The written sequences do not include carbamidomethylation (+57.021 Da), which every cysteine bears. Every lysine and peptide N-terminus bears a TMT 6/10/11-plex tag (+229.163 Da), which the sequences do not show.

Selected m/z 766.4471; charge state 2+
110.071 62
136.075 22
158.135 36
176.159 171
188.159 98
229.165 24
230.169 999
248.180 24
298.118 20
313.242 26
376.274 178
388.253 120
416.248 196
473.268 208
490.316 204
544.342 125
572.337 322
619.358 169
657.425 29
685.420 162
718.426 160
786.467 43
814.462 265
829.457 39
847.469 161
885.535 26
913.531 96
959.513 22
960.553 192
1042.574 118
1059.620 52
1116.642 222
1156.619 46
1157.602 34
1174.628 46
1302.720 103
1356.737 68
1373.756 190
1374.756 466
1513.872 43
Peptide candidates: {"WGVIEVENK": "99%"}
Formula: C65[13C]8H116N14[15N]2O19
Calculated mass: 1530.8812 Da
Precursor mass error: -1.0 ppm
Bond coverage: 8 of 8
Protein: Septin-type G domain-containing protein (NEMVEDRAFT_v1g83690, A7RJF9)
Precursor neutral mass: 1530.880 Da
Residues the ladder does not order: none
Fragment annotation:
110.071 62 n/a
136.075 22 n/a
158.135 36 n/a
176.159 171 n/a
188.159 98 n/a
229.165 24 n/a
230.169 999 intact tag
248.180 24 n/a
298.118 20 n/a
313.242 26 n/a
376.274 178 y1+
388.253 120 a1+
416.248 196 b1+
473.268 208 b2+
490.316 204 y2+
544.342 125 a3+
572.337 322 b3+
619.358 169 y3+
657.425 29 a4+
685.420 162 b4+
718.426 160 y4+
786.467 43 a5+
814.462 265 b5+
829.457 39 y5-H2O+
847.469 161 y5+
885.535 26 a6+
913.531 96 b6+
959.513 22 n/a
960.553 192 y6+
1042.574 118 b7+
1059.620 52 y7+
1116.642 222 y8+
1156.619 46 b8+
1157.602 34 n/a
1174.628 46 n/a
1302.720 103 n/a
1356.737 68 n/a
1373.756 190 n/a
1374.756 466 n/a
1513.872 43 n/a

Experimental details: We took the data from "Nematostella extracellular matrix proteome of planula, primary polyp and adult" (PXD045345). Sample origin: Nematostella vectensis. Conditions of this sample: material: decellularized mesoglea (extracellular matrix). Protein cleavage by trypsin. Spectra from Q Exactive.